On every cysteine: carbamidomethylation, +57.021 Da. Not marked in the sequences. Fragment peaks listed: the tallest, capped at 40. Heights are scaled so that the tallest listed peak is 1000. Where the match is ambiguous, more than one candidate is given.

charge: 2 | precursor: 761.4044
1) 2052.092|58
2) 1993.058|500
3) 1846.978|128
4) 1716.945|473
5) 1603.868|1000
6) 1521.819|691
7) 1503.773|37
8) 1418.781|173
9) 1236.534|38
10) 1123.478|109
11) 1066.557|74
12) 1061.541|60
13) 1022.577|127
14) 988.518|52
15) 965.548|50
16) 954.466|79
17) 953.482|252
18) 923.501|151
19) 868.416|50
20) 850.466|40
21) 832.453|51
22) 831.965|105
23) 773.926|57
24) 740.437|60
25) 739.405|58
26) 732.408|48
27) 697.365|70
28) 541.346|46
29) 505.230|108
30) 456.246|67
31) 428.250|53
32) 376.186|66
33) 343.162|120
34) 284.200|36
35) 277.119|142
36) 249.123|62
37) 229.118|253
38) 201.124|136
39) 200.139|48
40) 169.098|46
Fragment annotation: 697.365 y7, 953.482 y10 +GAQ, 1066.557 y11 +I, 229.118 b2 +ID, 343.162 b3 +N, 456.246 b4 +L, 201.124 a2, 428.250 a4
Leading candidate: IDNLIGAQGT[+27.9949]PPAAR
How sure: 35%
Close rivals: none in contention
Neutral mass: 1520.794 Da

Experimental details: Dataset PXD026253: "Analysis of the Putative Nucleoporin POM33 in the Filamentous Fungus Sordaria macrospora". Sample origin: Sordaria macrospora. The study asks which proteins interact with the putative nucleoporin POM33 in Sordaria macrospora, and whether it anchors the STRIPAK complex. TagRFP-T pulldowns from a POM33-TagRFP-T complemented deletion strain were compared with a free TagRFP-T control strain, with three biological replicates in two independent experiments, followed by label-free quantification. Sample details: material: mycelium; medium: biomalt maize medium (BMM), liquid; time: 3 days growth; extract: anti-TagRFP-T pulldown, in-gel tryptic digest. Protease: trypsin. The peptides were measured on Q Exactive HF. Multiply charged fragments may be listed at their singly charged m/z, since the data were charge-deconvoluted.